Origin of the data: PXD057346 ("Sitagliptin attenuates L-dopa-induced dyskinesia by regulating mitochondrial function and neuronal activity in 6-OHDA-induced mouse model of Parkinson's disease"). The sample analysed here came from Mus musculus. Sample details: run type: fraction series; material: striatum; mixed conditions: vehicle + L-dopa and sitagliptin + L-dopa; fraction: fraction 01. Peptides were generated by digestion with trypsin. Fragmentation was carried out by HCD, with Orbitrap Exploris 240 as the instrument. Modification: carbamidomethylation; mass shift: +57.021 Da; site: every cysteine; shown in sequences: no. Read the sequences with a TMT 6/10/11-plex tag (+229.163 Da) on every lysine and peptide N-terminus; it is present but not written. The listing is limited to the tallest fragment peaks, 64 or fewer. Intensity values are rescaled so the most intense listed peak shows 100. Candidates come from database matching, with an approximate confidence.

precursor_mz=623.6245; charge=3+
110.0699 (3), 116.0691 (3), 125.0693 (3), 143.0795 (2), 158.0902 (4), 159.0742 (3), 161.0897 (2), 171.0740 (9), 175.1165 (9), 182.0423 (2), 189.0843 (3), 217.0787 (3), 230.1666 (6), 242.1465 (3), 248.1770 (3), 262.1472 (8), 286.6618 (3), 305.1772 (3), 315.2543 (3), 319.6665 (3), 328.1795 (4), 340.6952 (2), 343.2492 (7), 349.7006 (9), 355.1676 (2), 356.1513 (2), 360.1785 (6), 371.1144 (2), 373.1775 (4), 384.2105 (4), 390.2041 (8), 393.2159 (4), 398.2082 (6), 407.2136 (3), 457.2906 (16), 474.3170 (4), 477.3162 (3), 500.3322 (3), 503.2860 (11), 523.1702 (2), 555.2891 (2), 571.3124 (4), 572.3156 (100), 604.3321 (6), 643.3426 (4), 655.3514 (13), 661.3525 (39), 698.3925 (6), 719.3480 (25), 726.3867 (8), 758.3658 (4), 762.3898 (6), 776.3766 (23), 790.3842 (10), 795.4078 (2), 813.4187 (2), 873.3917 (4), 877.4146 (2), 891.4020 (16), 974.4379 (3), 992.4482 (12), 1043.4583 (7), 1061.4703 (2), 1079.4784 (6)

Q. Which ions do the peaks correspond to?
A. {"158.0902": "y1-NH3", "159.0742": "internal AS", "161.0897": "internal ST-CO", "171.0740": "internal ST-H2O", "175.1165": "y1", "189.0843": "internal ST", "217.0787": "internal TD", "230.1666": "intact tag", "242.1465": "internal LQ", "262.1472": "y2", "315.2543": "a1", "343.2492": "b1", "373.1775": "y3-NH3", "390.2041": "y3", "457.2906": "b2", "503.2860": "y4", "555.2891": "b3-NH3", "572.3156": "b3", "604.3321": "y5", "643.3426": "y6-H2O", "655.3514": "b4-CH4SO", "661.3525": "y6", "719.3480": "b4", "726.3867": "b5-CH4SO", "758.3658": "y7-H2O", "762.3898": "a5", "776.3766": "y7", "790.3842": "b5", "813.4187": "b6-CH4SO", "873.3917": "y8-H2O", "877.4146": "b6", "891.4020": "y8", "974.4379": "y9-H2O", "992.4482": "y9", "1061.4703": "y10-H2O", "1079.4784": "y10"}

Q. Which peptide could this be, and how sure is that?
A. LNDM[Oxidation]ASTDDGTLQSR [confident]

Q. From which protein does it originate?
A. Ran-binding protein 3 (Ranbp3, Q9CT10), residues 352 to 366.

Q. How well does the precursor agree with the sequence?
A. Error -14.3 ppm vs. calculated m/z 623.6334.

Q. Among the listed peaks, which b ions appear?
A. b1, b2, b3, b4, b5 and b6.

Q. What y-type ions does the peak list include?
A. y1, y2, y3, y4, y5, y6, y7, y8, y9 and y10.